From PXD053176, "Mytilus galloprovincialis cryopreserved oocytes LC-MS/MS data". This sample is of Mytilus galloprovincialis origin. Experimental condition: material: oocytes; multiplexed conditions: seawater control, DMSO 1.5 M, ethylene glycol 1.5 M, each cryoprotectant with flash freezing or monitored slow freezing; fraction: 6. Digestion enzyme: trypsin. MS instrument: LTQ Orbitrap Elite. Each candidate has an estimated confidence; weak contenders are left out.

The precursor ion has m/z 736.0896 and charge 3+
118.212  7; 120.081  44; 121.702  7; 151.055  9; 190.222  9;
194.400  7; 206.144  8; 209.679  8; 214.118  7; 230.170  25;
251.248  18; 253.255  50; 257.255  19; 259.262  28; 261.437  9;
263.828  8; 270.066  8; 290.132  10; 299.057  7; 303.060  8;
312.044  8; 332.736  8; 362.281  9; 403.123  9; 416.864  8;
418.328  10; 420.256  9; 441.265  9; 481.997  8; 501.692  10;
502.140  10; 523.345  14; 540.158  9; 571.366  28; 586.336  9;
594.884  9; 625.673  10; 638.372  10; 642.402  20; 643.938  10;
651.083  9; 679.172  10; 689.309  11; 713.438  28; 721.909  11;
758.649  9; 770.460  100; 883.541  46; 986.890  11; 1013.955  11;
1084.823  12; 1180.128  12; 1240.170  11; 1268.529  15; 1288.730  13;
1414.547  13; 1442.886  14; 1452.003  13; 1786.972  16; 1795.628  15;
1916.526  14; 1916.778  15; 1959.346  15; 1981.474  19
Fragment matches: y2 (523.345), y3 (638.372), b3 (571.366), b4 (642.402), b5 (713.438), b6 (770.460), b7 (883.541), immonium F (120.081), tag ion (230.170)
Top hit: [+229.1629]-LLDAAGLFEVNVPDFK[+229.1629], 90%
Mods: a TMT 6/10/11-plex tag on the N-terminus and a TMT 6/10/11-plex tag on K16 | Calculated mass: 2205.2451 Da | Precursor error: +0.8 ppm | Matched intensity: 33% | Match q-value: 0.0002 | Neutral mass: 2205.247 Da